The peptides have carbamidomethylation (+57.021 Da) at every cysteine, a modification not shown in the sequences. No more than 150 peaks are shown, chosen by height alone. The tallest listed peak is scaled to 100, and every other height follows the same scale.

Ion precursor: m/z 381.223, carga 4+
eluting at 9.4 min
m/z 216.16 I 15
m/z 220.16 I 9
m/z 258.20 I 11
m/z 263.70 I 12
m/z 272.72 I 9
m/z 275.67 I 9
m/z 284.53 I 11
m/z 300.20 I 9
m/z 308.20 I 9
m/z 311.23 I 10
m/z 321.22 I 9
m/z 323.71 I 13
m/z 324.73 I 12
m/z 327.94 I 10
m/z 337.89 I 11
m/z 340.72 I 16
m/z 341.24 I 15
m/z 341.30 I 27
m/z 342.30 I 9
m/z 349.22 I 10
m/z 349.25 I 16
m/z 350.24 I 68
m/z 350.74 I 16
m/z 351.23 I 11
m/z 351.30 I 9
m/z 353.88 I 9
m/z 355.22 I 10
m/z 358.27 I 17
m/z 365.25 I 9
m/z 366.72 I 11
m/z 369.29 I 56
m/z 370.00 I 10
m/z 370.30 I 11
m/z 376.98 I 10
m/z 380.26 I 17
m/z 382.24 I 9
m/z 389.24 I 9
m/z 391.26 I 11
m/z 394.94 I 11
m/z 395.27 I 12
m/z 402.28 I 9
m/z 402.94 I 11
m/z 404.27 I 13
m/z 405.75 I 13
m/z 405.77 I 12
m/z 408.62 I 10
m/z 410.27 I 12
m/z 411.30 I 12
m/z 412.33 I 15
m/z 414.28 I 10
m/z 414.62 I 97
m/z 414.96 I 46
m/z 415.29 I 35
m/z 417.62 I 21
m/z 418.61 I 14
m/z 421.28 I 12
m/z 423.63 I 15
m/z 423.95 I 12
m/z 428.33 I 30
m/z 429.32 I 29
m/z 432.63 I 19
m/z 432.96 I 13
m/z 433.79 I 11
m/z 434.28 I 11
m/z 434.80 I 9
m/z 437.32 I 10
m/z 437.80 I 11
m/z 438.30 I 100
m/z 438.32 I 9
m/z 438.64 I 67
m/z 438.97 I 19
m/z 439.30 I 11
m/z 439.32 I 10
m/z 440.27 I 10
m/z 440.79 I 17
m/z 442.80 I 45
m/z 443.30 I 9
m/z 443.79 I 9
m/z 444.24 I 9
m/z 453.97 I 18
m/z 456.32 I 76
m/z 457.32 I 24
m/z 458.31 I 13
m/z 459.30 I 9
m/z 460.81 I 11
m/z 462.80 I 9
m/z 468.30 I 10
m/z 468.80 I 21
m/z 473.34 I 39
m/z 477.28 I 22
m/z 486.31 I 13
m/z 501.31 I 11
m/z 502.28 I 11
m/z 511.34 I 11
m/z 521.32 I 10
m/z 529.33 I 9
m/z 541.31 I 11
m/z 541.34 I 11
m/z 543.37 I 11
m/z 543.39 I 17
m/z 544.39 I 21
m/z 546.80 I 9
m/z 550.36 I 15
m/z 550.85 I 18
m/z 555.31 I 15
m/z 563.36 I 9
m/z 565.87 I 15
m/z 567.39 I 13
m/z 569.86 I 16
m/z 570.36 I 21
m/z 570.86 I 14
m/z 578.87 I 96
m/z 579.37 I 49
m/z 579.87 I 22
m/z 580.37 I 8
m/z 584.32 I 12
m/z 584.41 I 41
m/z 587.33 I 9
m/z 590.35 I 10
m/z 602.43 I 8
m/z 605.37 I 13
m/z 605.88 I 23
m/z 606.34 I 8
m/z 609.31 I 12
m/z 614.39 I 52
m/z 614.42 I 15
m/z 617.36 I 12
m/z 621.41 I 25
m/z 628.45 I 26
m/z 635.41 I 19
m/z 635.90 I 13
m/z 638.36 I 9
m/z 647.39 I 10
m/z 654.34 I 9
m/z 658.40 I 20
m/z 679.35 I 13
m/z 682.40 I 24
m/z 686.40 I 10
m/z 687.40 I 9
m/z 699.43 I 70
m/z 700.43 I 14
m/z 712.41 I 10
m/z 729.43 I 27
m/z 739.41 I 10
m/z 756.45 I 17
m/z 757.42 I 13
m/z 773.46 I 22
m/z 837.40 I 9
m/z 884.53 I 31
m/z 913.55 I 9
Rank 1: RLVSKDGKSKGIAY
Certainty: 99%
Formula: C67H116N20O20
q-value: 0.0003
Protein's organism: Homo sapiens
Annotated peaks:
350.24,b6(2+)
369.29,b3
438.30,b4-H2O
442.80,b8(2+)
456.32,b4
457.32,b4+i
486.31,b9(2+)
550.36,b10(2+)
578.87,b11(2+)
584.41,b5
635.41,b12(2+)
638.36,y6
699.43,b6
700.43,b6+i
756.45,b7
884.53,b8

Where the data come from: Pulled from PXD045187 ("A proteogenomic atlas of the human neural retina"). The sample was sourced from Homo sapiens. Digestion was done with chymotrypsin. The measurements were made on timsTOF Pro 2. Fragment m/z values are accurate only to about 0.5.